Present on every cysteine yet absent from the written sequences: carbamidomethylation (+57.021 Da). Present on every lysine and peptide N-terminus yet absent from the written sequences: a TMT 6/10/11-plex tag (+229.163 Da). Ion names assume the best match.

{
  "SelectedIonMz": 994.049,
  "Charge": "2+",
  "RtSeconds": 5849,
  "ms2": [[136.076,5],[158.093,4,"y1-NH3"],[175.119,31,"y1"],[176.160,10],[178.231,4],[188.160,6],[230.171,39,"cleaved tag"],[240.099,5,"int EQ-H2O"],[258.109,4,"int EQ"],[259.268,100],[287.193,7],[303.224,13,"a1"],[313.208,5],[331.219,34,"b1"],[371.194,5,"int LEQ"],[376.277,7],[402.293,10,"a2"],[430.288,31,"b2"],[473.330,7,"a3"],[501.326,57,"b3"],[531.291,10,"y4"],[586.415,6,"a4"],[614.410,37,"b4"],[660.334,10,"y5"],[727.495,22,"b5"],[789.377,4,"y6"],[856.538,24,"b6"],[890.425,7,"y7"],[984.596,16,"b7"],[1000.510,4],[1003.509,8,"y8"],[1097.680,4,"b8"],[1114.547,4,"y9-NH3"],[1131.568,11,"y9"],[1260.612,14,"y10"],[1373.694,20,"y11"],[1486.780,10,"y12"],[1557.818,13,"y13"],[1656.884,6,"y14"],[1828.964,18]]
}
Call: TVAILEQLTEEQLDR
Estimated confidence: 0.99
Runners-up: none
Mods: only the fixed ones
Formula: C83[13C]4H148N21[15N]O30
Cleavages seen: 12 of 14
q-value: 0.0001
Protein match: Uncharacterized protein YjoA (yjoA, O34334)
Protein positions: 89-103
Taxon: Bacillus subtilis
Measured neutral mass: 1986.083 Da
Order taken from the database: Q12-D14

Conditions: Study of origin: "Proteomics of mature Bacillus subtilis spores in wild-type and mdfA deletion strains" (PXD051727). Origin (species): Bacillus subtilis PY79. Sample conditions: strain: PY79; material: mature spores; extract: high pH reversed-phase peptide fraction; fraction: 3. Digested with trypsin. These spectra were measured on Orbitrap Fusion.